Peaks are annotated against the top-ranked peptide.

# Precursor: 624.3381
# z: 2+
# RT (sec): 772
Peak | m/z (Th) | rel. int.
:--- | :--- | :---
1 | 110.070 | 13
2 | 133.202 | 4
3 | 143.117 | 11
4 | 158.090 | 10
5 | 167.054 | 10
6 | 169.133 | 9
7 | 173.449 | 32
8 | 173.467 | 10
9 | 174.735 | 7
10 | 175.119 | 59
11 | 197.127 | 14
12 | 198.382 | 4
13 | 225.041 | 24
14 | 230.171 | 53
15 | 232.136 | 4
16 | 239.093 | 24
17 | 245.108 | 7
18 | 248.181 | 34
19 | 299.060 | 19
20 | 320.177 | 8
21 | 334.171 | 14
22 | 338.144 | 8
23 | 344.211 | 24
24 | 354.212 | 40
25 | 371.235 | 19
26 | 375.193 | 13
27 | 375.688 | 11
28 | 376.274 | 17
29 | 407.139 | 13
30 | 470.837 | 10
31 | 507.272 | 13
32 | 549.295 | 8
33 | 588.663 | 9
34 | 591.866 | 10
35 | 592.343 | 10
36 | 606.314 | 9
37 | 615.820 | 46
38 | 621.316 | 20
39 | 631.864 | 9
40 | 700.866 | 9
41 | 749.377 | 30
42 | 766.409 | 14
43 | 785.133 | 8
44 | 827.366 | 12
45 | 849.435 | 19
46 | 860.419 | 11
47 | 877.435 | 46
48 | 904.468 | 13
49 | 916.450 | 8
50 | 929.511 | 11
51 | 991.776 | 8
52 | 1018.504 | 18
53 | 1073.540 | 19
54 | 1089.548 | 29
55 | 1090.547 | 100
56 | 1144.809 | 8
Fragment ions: 175.119 [y1] | 371.235 [y3] | 904.468 [y7] | 344.211 [b1] | 507.272 [b2] | 621.316 [b3] | 749.377 [b4] | 877.435 [b5] | 1073.540 [b7] | 158.090 [y1-NH3] | 354.212 [y3-NH3] | 860.419 [b5-NH3] | 849.435 [a5] | 615.820 [precursor-NH3²⁺] | 230.171 [tag ion]
Peptide: [TMT6plex]-NYNQQPVR - 95%
Modifications: a TMT 6/10/11-plex tag on the N-terminus | Formula: C51[13C]4H87N16[15N]O16 | Monoisotopic mass: 1246.6621 Da | Error: -0.4 ppm | Backbone bonds with an ion: 6 of 7 | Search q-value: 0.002

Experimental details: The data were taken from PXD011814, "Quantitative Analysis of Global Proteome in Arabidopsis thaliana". The sample was obtained from Arabidopsis thaliana. Sample details: material: seedling. Digestion of the proteins employed trypsin. The fragmentation method was HCD, and the measurements were made on Q Exactive.